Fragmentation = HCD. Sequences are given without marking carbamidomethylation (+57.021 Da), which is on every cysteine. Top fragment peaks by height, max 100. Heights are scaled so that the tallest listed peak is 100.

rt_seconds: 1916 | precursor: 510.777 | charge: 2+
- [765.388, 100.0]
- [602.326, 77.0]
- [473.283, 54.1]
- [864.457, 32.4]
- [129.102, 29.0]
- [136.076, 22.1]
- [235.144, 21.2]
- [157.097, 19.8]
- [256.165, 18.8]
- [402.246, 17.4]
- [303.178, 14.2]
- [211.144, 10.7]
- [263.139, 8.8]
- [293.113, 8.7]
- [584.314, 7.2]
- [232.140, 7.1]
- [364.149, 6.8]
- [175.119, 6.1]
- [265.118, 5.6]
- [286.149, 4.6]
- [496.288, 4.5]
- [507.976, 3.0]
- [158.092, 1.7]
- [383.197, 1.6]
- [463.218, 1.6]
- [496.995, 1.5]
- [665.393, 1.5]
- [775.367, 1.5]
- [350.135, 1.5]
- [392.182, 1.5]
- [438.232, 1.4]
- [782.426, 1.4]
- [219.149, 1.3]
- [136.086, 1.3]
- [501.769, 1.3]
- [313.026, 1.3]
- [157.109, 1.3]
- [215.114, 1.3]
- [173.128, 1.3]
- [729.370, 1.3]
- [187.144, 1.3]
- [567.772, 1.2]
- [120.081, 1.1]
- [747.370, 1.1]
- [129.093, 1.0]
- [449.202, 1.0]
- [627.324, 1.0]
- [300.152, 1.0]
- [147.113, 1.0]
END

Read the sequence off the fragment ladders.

A neutral mass of 1019.539 Da follows from the precursor at m/z 510.777 with charge 2+.

y ladder from the C-terminus, baseline water + proton = 19.018:
y1 175.119: +156.101 = R
y2 232.140: +57.021 = G
y3 303.178: +71.038 = A
y4 402.246: +99.068 = V
y5 473.283: +71.037 = A
y6 602.326: +129.043 = E
y7 765.388: +163.062 = Y
y8 864.457: +99.069 = V
Step from the last y ion to MH+: 156.09 = a gap that may be R, or G + V (this step gives no order)

b ions read from the N-terminal end; the starting point is a proton (1.007):
b ion 157.097: +156.090 = a gap that may be R, or G + V (this step gives no order)
b ion 256.165: +99.068 = V

Together the steps give <156.090>VYEAVAGR, with each open stretch written as its mass.

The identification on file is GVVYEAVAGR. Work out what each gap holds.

156.090 = GV (calculated 156.090)
The peptide's calculated mass is 1019.540 Da.

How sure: near certain, 99%
Fragment assignments: 175.119 is y1 +R; 232.140 is y2 +G; 303.178 is y3 +A; 402.246 is y4 +V; 473.283 is y5 +A; 602.326 is y6 +E; 765.388 is y7 +Y; 383.197 is y7++; 864.457 is y8 +V; 157.097 is b2 +GV; 256.165 is b3 +V; 157.109 is y1-H2O; 158.092 is y1-NH3; 215.114 is y2-NH3; 286.149 is y3-NH3; 584.314 is y6-H2O; 129.102 is a2; 501.769 is p-H2O++; 235.144 is VY-CO internal; 263.139 is VY internal; 265.118 is YE-CO internal; 293.113 is YE internal; 364.149 is YEA internal; 392.182 is VYE internal; 463.218 is VYEA internal; 136.076 is immonium Y